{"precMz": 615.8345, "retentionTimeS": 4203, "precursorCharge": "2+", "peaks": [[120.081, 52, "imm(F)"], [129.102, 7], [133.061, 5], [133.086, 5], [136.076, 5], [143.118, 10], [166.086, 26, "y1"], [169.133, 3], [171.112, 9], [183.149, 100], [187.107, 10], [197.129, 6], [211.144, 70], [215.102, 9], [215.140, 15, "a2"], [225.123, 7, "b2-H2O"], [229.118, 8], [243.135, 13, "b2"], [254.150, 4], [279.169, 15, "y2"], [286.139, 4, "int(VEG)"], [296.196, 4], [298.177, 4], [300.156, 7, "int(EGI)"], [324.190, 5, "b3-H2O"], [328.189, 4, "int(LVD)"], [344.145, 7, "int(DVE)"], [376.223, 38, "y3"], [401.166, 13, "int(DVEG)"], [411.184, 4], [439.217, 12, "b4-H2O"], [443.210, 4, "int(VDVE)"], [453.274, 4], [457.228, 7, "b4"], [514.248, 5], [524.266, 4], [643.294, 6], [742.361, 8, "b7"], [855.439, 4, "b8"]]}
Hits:
#1 ELVDVEGIPLF	near certain, 99%
Precursor error: +0.1 ppm
Intensity explained: 46%
Cleavages seen: 6 of 10
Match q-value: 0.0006
Protein match: Sulfotransferase 1 family member D1 (Sult1d1, Q3UZZ6)
Protein positions: 11-21
Protein's organism: Mus musculus
Order taken from the database: E1-L2, V3-D4, V5-G7

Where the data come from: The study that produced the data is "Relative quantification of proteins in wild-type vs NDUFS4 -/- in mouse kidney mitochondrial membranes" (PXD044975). Organism(s): Mus musculus. The protein sample was treated with trypsin for digestion. Instrument used: Q Exactive HF. Fragmentation used: HCD.